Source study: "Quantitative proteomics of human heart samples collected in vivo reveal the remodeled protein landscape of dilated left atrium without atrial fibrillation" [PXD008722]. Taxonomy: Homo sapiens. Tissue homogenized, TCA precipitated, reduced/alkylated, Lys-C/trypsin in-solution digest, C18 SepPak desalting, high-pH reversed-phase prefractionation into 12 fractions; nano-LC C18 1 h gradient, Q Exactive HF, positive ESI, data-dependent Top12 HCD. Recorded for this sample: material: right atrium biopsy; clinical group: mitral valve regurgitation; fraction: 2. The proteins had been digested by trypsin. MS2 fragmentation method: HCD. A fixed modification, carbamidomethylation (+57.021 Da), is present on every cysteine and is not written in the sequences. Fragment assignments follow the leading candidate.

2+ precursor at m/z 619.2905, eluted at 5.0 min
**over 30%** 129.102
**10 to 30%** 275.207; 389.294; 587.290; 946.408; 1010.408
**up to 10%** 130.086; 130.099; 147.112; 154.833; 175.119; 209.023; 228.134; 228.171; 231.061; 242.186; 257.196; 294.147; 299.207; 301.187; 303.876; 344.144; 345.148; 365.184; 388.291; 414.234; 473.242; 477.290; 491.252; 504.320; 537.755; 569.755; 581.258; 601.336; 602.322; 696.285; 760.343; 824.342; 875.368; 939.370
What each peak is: y1-H2O+ = 129.102; y9-CH4SO+ = 946.408; y9+ = 1010.408; precursor-CH4SO++ = 587.290; y1+ = 147.112; y10++ = 569.755; y10-CH4SO++ = 537.755; b2+ = 228.171; y8-CH4SO+ = 875.368; y8+ = 939.370; y5+ = 581.258; y2+ = 294.147; b3+ = 299.207; y6+ = 696.285; y1-NH3+ = 130.086; b4+ = 414.234; y3+ = 365.184; y7+ = 824.342; y7-CH4SO+ = 760.343; y3-CH4SO+ = 301.187
Hits:
#1 VKADQDSEAM(ox)K, 0.99
Mods: oxidation on M10
Calculated mass: 1236.5656 Da
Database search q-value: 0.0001
Residues whose order the peaks leave open: S7-E8